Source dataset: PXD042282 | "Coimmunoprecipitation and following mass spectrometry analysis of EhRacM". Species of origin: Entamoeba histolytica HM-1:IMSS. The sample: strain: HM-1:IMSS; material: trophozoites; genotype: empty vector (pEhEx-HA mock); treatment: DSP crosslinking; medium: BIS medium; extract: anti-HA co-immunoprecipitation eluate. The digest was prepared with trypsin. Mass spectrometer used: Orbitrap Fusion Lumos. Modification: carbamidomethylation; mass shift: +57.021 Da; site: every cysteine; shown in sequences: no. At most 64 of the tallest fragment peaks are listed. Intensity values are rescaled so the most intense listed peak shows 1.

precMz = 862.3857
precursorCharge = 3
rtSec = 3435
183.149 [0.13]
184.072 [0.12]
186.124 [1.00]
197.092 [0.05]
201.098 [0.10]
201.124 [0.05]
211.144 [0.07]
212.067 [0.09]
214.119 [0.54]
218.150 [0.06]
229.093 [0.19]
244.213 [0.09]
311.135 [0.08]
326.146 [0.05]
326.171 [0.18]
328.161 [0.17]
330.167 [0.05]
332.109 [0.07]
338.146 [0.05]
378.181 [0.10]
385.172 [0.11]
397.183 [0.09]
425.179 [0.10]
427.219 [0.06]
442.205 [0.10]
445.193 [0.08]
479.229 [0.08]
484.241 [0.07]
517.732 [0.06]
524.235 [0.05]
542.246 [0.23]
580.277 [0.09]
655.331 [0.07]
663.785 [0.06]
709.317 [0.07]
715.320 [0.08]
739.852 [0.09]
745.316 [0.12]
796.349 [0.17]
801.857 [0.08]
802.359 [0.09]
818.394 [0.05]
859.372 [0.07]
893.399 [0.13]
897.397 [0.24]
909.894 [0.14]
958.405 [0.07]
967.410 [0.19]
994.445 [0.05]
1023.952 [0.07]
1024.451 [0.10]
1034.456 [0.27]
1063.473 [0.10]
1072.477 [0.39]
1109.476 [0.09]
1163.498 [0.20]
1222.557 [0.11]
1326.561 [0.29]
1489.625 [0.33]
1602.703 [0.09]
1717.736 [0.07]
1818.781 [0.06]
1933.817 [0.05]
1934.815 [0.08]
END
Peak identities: {"218.150": "y2 +AK", "378.181": "y3 +C", "479.229": "y4 +T", "580.277": "y5 +T", "709.317": "y6 +E", "796.349": "y7 +S", "897.397": "y8 +T", "1034.456": "y9 +H", "517.732": "y9^2", "1163.498": "y10 +E", "1326.561": "y11 +Y", "663.785": "y11^2", "1489.625": "y12 +Y", "745.316": "y12^2", "1602.703": "y13 +I", "801.857": "y13^2", "1717.736": "y14 +D", "859.372": "y14^2", "1818.781": "y15 +T", "909.894": "y15^2", "1933.817": "y16 +D", "967.410": "y16^2", "1023.952": "y17^2 +L", "1072.477": "y18^2 +P", "214.119": "b2 +NV", "328.161": "b3 +N", "442.205": "b4 +N", "201.124": "y2-NH3", "958.405": "y16-H2O^2", "1063.473": "y18-H2O^2", "197.092": "b2-NH3", "311.135": "b3-NH3", "425.179": "b4-NH3", "994.445": "b17-H2O^2", "186.124": "a2", "183.149": "int. PL-CO", "201.098": "int. NN-CO", "211.144": "int. PL", "229.093": "int. NN", "326.146": "int. NNP", "326.171": "int. PLD", "330.167": "int. LDT", "332.109": "int. DTD", "427.219": "int. PLDT", "445.193": "int. LDTD", "542.246": "int. PLDTD", "655.331": "int. PLDTDI", "802.359": "y13^2+i", "1024.451": "y17^2+i", "1934.815": "y16+i"}
Possible sequences:
1) NVNNPLDTDIYYEHTSETTCAK, secure
PTMs: only the fixed ones | Molecular formula: C109H165N29O42S | Precursor error: -1.3 ppm | Bonds covered: 19 of 21 | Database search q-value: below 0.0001 | Precursor neutral mass: 2584.135 Da | Order not shown by the fragments: N1-V2, A21-K22